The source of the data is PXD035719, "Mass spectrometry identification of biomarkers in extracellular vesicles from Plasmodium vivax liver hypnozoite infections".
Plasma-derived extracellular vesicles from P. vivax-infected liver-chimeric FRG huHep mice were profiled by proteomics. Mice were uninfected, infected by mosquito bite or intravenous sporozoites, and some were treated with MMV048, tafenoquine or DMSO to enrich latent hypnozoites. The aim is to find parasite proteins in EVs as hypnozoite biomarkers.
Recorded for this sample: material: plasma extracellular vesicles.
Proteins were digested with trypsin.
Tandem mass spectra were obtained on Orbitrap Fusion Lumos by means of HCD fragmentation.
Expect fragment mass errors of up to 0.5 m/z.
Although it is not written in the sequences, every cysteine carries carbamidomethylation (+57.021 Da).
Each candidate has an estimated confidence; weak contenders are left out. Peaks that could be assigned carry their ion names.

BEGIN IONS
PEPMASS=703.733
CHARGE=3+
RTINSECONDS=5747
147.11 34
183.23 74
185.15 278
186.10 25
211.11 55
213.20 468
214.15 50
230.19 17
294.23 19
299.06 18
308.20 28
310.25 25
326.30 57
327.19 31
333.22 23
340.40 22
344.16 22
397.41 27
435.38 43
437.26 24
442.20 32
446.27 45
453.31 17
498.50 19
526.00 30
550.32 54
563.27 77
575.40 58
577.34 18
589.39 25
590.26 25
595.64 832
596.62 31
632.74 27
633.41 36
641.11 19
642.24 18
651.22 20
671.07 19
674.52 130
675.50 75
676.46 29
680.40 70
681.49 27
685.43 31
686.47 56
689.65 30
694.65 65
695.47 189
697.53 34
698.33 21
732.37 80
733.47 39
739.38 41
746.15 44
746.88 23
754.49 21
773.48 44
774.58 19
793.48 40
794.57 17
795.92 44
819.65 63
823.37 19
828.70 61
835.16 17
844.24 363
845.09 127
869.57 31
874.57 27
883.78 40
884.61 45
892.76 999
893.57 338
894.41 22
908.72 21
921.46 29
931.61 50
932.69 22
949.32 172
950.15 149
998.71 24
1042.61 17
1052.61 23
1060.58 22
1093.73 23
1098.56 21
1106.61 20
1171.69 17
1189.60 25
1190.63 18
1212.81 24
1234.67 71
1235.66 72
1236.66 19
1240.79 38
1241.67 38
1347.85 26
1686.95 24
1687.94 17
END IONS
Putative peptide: unassigned
Precursor neutral mass: 2108.177 Da